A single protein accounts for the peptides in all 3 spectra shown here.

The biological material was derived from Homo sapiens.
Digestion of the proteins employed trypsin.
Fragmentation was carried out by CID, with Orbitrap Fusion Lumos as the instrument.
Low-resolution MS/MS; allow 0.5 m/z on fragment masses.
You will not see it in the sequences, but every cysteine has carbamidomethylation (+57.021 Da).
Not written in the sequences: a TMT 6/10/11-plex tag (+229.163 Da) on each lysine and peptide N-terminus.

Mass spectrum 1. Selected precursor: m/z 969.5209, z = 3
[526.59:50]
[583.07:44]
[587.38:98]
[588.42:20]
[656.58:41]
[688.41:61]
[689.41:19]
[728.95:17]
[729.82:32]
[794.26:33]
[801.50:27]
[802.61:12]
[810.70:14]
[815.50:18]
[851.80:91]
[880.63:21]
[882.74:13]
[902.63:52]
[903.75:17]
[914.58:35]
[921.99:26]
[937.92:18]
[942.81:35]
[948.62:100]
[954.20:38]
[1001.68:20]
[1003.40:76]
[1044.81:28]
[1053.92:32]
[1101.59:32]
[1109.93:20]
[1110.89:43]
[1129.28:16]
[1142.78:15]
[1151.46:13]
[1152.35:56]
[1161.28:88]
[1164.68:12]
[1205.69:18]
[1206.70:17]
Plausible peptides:
- TEAVGQVHIFFQDGM[Oxidation]VTLTPNK | very high, 99%
What each peak is:
b8++	526.59
b9++	583.07
y3	587.38
y3 M+1	588.42
b10++	656.58
y4	688.41
y4 M+1	689.41
b11++	729.82
b12++	794.26
y5	801.50
y5 M+1	802.61
b6	815.50
b13++	851.80
y6	902.63
y6 M+1	903.75
b7	914.58
y7	1001.68
b16++	1003.40
b17++	1053.92
y17++	1110.89
b9	1164.68
y9	1205.69
y9 M+1	1206.70

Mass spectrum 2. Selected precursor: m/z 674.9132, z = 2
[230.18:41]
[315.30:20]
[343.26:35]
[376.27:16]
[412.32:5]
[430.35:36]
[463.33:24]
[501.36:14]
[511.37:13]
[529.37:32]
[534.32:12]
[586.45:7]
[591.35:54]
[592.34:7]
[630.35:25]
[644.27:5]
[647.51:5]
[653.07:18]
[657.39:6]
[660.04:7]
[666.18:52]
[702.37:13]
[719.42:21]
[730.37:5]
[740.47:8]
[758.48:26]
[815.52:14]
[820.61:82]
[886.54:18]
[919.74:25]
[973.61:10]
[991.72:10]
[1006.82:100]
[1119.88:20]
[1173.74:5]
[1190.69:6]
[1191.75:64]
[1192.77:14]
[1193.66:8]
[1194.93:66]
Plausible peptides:
- ISVTQGASK | very high, 99%
What each peak is:
a1	315.30
b1	343.26
y1	376.27
b2-H2O	412.32
b2	430.35
y2	463.33
a3	501.36
b3-H2O	511.37
b3	529.37
y3	534.32
y4	591.35
y4 M+1	592.34
b4	630.35
precursor-H2O++	666.18
y5-NH3	702.37
y5	719.42
b5-H2O	740.47
b5	758.48
b6	815.52
y6	820.61
b7	886.54
y7	919.74
b8	973.61
y8	1006.82

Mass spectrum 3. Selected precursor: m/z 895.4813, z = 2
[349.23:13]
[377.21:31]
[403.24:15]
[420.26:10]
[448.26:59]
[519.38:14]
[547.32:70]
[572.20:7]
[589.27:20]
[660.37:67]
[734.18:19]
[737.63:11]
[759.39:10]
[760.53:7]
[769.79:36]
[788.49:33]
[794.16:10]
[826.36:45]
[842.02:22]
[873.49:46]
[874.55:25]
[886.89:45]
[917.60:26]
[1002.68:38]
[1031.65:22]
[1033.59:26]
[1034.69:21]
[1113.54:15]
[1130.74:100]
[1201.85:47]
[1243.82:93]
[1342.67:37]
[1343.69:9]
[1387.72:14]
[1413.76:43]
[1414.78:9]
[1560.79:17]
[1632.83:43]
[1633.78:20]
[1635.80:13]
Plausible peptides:
- FAVLQENVAWGNGR | very high, 99%
What each peak is:
a1	349.23
b1	377.21
y4	403.24
a2	420.26
b2	448.26
a3	519.38
b3	547.32
y5-NH3	572.20
y5	589.27
y6	660.37
y7	759.39
b5	788.49
y8	873.49
y8 M+1	874.55
precursor-H2O++	886.89
b6	917.60
y9	1002.68
b7	1031.65
y10-NH3 or b8-NH3	1113.54
b8 or y10	1130.74
b9	1201.85
y11	1243.82
y12	1342.67
y12 M+1	1343.69
b10	1387.72
y13	1413.76
y13 M+1	1414.78

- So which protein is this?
  IgGFc-binding protein (FCGBP, Q9Y6R7).